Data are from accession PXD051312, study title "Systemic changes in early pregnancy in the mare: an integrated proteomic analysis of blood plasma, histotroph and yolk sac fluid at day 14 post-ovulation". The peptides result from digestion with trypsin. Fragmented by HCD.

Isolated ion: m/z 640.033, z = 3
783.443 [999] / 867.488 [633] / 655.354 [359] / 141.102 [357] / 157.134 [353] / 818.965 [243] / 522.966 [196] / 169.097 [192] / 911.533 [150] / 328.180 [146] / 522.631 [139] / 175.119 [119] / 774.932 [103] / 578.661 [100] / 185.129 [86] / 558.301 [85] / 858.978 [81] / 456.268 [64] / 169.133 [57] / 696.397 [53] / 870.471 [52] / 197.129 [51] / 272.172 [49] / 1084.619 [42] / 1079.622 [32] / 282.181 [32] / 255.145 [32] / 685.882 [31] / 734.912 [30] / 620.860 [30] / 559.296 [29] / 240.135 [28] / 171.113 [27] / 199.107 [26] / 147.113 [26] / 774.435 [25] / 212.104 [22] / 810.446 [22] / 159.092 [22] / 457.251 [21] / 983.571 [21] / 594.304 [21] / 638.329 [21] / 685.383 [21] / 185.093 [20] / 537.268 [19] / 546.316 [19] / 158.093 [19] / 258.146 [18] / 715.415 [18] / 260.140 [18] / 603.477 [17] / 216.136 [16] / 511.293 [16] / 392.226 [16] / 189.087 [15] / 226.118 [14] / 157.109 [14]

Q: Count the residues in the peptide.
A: 18 residues.

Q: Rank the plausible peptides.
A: ALPAPVERTISKPTGQPR
Estimated confidence: near certain
Runners-up: n/a

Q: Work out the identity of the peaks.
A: 141.102 = int. PA-28, 157.109 = y1-18, 157.134 = a2, 158.093 = y1-17, 169.097 = int. PA, 169.133 = int. PV-28, 171.113 = int. PT-28, 175.119 = y1, 185.129 = b2, 197.129 = int. PV, 199.107 = int. PT, 216.136 = int. SK, 226.118 = int. QP, 255.145 = y2-17, 272.172 = y2, 282.181 = b3, 328.180 = y6^2+, 392.226 = y7^2+, 457.251 = y4, 558.301 = y5, 578.661 = y16^3+, 620.860 = y11^2+, 638.329 = y6-17, 655.354 = y6, 685.383 = y12^2+, 685.882 = y12^2+ iso1, 734.912 = y13^2+, 774.435 = y14-18^2+, 774.932 = y14-17^2+, 783.443 = y7, 810.446 = y15-17^2+, 818.965 = y15^2+, 858.978 = y16-17^2+, 867.488 = y16^2+, 870.471 = y8, 983.571 = y9, 1084.619 = y10